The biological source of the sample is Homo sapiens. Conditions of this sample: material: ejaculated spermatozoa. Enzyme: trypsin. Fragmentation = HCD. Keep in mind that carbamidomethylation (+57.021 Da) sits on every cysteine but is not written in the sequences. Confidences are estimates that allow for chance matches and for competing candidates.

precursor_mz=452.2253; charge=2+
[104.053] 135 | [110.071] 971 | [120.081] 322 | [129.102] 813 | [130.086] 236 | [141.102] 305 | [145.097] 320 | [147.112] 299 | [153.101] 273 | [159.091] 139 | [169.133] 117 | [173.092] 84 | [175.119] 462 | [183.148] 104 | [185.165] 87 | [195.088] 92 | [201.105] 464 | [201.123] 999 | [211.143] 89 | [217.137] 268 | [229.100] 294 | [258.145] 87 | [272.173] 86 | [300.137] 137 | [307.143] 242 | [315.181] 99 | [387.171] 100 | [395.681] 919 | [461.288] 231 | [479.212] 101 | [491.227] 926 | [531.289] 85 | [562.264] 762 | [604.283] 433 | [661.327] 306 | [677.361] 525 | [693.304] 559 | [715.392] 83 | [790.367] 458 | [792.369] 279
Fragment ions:
  147.11 y(1)+
  307.14 y(2)+
  491.23 y(4)+
  562.26 y(5)+
  693.30 y(6)+
  395.68 y(7)++
  211.14 b(2)+
  129.10 y(1)-H2O+
  130.09 y(1)-NH3+
  387.17 y(7)-NH3++
  183.15 a(2)+
  300.14 internal PMA
  104.05 Imm-M
Likeliest peptide: IPMAPSCK, probability 99%
Precursor error: +0.7 ppm | Share of listed intensity explained: 40% | Source protein: Dynein axonemal heavy chain 8 (DNAH8, Q96JB1) | Protein positions: 2233-2240 | Species: Homo sapiens | Precursor neutral mass: 902.436 Da | Residues the ladder does not order: P5-S6